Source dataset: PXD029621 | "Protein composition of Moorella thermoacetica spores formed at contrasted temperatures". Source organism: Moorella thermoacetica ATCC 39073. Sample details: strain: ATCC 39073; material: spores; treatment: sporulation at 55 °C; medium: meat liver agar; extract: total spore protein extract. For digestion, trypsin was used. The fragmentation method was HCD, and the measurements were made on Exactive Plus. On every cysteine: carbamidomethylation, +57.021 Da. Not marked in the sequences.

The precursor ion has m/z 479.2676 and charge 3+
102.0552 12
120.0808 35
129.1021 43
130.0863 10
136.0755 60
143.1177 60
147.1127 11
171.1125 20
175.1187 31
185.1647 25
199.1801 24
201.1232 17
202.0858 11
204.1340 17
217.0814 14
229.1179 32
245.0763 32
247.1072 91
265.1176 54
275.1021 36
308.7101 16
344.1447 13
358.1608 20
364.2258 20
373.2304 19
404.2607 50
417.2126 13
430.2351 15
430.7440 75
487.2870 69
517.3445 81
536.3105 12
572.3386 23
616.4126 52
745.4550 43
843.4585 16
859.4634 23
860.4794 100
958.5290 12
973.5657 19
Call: EYGLIDEVITKR
Match probability: 90%
Mods: none
Calculated monoisotopic mass: 1434.7718 Da
Matched intensity: 74%
Backbone bonds with an ion: 8 of 11
Precursor neutral mass: 1434.781 Da
Explained peaks:
102.0552 12 a1
120.0808 35 ?
129.1021 43 ?
130.0863 10 ?
136.0755 60 Y immonium
143.1177 60 int(GL-CO)
147.1127 11 ?
171.1125 20 int(GL)
175.1187 31 y1
185.1647 25 ?
199.1801 24 ?
201.1232 17 int(ID-CO)
202.0858 11 ?
204.1340 17 ?
217.0814 14 int(DE-CO)
229.1179 32 int(ID)
245.0763 32 int(DE)
247.1072 91 ?
265.1176 54 a2
275.1021 36 b2-H2O
308.7101 16 y5(2+)
344.1447 13 int(DEV)
358.1608 20 int(IDE)
364.2258 20 y6-H2O(2+)
373.2304 19 y6(2+)
404.2607 50 y3
417.2126 13 ?
430.2351 15 ?
430.7440 75 y7(2+)
487.2870 69 y8(2+)
517.3445 81 y4
536.3105 12 ?
572.3386 23 y10(2+)
616.4126 52 y5
745.4550 43 y6
843.4585 16 y7-NH3
859.4634 23 ?
860.4794 100 y7
958.5290 12 ?
973.5657 19 y8